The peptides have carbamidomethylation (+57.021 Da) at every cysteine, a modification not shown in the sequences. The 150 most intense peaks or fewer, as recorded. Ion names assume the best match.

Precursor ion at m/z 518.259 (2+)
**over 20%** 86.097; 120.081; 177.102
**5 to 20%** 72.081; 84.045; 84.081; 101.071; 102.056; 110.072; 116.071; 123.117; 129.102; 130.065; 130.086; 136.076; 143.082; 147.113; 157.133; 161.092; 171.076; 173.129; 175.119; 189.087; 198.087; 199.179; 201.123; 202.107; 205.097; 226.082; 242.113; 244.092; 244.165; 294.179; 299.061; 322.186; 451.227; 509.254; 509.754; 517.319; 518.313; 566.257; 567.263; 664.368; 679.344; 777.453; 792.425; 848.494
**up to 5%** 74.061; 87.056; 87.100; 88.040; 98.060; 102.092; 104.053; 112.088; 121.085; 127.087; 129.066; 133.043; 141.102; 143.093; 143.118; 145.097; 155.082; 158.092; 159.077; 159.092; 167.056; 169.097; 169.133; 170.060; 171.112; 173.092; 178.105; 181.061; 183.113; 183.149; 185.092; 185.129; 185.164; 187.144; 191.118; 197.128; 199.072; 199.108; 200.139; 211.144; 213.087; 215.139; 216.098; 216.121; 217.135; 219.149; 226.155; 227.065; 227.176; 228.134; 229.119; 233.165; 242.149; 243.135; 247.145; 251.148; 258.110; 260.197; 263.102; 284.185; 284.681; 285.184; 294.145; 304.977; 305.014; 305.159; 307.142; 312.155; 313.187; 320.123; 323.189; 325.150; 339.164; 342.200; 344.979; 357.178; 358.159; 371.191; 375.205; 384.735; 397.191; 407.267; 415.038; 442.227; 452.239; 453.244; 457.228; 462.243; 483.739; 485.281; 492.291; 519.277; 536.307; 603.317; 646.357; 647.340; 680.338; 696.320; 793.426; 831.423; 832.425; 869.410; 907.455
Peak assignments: imm(E-H2O) (84.045); imm(L/I) (86.097); imm(L/I) isotope (87.100); imm(D) (88.040); a1 (101.071); imm(E) (102.056); imm(R-NH3) (112.088); imm(F) (120.081); imm(F) isotope (121.085); y1-NH3 (158.092); y1 (175.119); a2 (216.098); b2-H2O (226.082); b2-NH3 (227.065); b2 (244.092); y2-NH3 (305.159); y2 (322.186); y2 isotope (323.189); b3-H2O (339.164); int DIL (342.200); b3 (357.178); int LDE (358.159); y3 (451.227); int DILD (457.228); precursor-H2O^2+ (509.254); precursor-H2O^2+ isotope (509.754); y4 (566.257); y4 isotope (567.263); y5 (679.344); b6-H2O (696.320); y6 (792.425); y6 isotope (793.426); y7 (907.455)
What it could be:
1. QDILDEFR - confident, 99%
Modifications: none
Chemical formula: C45H70N12O16
Bond coverage: 7 of 7
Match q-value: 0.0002
Measured neutral mass: 1034.503 Da

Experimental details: The protease used was trypsin. The fragmentation method was HCD, and the measurements were made on Q Exactive HF-X.